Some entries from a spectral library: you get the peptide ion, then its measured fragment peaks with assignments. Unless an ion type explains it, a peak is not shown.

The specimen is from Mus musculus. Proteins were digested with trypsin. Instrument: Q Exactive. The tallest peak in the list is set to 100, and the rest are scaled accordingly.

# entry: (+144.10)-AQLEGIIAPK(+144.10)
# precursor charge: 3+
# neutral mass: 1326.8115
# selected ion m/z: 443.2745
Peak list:
| 102.055 | 3 | = imm. E
| 141.102 | 2 | = int AP-CO
| 145.109 | 12 | = cleaved tag
| 157.134 | 5 | = int IA-CO
| 169.097 | 1 | = int AP
| 185.129 | 3 | = int IA
| 187.071 | 2 | = int EG
| 188.151 | 2 | = a1+
| 194.638 | 24 | = y2++
| 216.146 | 5 | = b1+
| 225.124 | 1 | = int LE-H2O
| 243.134 | 2 | = int LE
| 291.215 | 65 | = y1+
| 316.210 | 3 | = a2+
| 344.205 | 28 | = b2+
| 370.257 | 4 | = y2-H2O+
| 388.267 | 100 | = y2+
| 428.214 | 1 | = int QLEG
| 429.294 | 10 | = a3+
| 441.294 | 3 | = y3-H2O+
| 457.289 | 27 | = b3+
| 459.305 | 19 | = y3+
| 558.337 | 2 | = a4+
| 572.390 | 4 | = y4+
| 586.332 | 18 | = b4+
| 625.342 | 2 | = b5-H2O+
| 626.327 | 3 | = b5-NH3+
| 643.354 | 83 | = b5+
| 728.444 | 11 | = a6+
| 756.438 | 19 | = b6+
Confidence in the match: probable